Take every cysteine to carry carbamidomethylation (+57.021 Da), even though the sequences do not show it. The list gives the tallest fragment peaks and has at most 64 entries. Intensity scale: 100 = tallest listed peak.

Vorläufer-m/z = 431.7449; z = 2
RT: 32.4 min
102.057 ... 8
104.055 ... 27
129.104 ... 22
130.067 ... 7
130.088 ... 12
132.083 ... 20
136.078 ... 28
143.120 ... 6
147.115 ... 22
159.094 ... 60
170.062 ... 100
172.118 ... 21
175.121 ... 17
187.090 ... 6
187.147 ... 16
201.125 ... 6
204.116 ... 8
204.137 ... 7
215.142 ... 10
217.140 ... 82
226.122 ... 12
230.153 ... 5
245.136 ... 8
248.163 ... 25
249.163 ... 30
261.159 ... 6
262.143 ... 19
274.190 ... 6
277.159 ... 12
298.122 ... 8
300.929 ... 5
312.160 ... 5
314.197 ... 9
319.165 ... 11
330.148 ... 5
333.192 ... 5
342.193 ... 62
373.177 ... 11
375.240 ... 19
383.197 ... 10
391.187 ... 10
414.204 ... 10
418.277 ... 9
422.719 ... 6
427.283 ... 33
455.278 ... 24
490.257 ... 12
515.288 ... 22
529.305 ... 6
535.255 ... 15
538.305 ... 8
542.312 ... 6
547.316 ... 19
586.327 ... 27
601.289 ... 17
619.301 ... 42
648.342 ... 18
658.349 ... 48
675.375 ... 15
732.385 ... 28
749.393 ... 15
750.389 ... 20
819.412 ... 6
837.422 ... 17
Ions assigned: 147.115: y1 +K | 204.137: y2 +G | 319.165: y3 +N[+0.9840] | 515.288: y5 +PV | 586.327: y6 +A | 749.393: y7 +Y | 277.159: b2 +IY | 129.104: y1-H2O | 130.088: y1-NH3 | 249.163: a2 | 136.078: imm(Y)
Candidates: {"IYAPVN[+0.9840]GK": "90%"}
Chemical formula: C40H63N9O12 | Error: +18.1 ppm | Intensity explained: 17% | Bond coverage: 6 of 7 | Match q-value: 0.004 | Taxon: Carnobacterium maltaromaticum | Residues whose order the peaks leave open: P4-V5

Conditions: Proteins were subjected to digestion with trypsin. Recorded with HCD fragmentation (instrument: Q Exactive HF-X).